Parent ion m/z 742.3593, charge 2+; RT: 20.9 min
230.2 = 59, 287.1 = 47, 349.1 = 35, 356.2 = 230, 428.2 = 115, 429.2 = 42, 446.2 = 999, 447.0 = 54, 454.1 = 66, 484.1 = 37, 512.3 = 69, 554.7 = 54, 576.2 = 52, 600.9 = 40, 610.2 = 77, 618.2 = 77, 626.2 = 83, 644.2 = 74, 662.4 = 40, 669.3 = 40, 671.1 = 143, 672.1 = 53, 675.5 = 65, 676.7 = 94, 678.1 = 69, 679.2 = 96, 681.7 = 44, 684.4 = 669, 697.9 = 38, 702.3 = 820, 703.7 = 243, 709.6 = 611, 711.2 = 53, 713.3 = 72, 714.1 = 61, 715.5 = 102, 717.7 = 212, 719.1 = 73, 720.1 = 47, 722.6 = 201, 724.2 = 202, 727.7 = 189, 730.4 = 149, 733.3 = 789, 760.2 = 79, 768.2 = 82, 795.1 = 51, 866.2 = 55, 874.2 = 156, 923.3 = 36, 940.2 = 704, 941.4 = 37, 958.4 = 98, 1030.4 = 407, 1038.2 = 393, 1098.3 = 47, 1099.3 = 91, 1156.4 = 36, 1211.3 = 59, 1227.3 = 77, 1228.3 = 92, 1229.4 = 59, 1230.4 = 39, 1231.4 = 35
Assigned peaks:
m/z 446.2: y(4)
m/z 618.2: y(6)
m/z 874.2: y(9)
m/z 1030.4: y(11)
m/z 287.1: b(1)
m/z 454.1: b(2)
m/z 610.2: b(4)
m/z 724.2: b(5)
m/z 866.2: b(7)
m/z 923.3: b(8)
m/z 1038.2: b(9)
m/z 428.2: y(4)-H2O
m/z 356.2: b(2)-H3PO4
m/z 512.3: b(4)-H3PO4
m/z 626.2: b(5)-H3PO4
m/z 768.2: b(7)-H3PO4
m/z 940.2: b(9)-H3PO4
m/z 733.3: precursor-H2O^2+
m/z 447.0: y(4) isotope
m/z 941.4: b(9)-H3PO4 isotope
Assignment: (tmt)-GS(ph)GVNAAGDGTIR
Reliability: very high, 99%
Elemental formula: C54[13C]4H100N18[15N]O24P; Precursor error: +0.7 ppm; Intensity explained: 47%; Backbone bonds with an ion: 7 of 12; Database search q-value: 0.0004; Protein's organism: Mus musculus; Observed mass: 1482.704 Da; Order not fixed by the main ion series: G3-V4, G10-R13

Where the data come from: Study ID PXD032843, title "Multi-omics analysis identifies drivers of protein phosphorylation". Organism(s): Mus musculus. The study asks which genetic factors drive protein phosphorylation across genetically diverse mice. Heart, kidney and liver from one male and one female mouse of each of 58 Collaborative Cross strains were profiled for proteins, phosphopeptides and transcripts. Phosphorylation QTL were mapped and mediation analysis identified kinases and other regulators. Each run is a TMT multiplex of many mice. Sample details: strain: Collaborative Cross strains (mixed in multiplex); material: liver; treatment: fasted 6 hours; extract: Fe-NTA phosphopeptide enrichment; multiplexed samples: male and female mice of 58 Collaborative Cross strains plus pooled reference. Proteins were subjected to digestion with trypsin. For these spectra the fragmentation method was CID. Fragment tolerance: 0.5 m/z.